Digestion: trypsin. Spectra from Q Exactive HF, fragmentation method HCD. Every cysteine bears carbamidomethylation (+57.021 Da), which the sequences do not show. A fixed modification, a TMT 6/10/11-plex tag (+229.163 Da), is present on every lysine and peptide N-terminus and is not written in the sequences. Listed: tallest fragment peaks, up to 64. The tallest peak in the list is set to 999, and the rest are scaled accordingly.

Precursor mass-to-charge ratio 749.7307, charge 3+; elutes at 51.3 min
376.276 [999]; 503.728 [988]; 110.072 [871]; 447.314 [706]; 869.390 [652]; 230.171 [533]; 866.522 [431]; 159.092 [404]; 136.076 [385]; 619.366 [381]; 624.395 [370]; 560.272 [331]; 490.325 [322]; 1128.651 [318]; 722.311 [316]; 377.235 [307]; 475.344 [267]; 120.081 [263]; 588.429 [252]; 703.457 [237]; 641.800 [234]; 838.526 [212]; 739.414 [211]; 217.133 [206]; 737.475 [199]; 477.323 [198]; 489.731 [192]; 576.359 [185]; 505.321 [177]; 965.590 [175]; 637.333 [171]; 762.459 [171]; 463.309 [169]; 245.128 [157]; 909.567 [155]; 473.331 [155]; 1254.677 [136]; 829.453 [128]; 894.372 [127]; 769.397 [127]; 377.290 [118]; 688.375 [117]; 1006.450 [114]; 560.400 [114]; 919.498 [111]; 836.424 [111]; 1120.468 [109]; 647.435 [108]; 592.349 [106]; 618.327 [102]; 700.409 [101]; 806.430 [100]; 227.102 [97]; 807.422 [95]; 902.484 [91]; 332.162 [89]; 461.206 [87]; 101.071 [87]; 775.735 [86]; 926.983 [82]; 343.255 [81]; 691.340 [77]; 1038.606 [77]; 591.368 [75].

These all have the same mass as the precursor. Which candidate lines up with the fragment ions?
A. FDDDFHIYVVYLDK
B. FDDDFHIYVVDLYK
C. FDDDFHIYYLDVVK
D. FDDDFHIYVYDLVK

D.

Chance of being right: 0.99
Ions assigned:
y1	376.276
b6^2	503.728
imm. H	110.072
b5	869.390
cleaved tag	230.171
y5	866.522
imm. Y	136.076
b7^2	560.272
y7	1128.651
b1	377.235
y2	475.344
imm. F	120.081
y3	588.429
y4	703.457
b8^2	641.800
y6	965.590
b6	1006.450
b9^2	691.340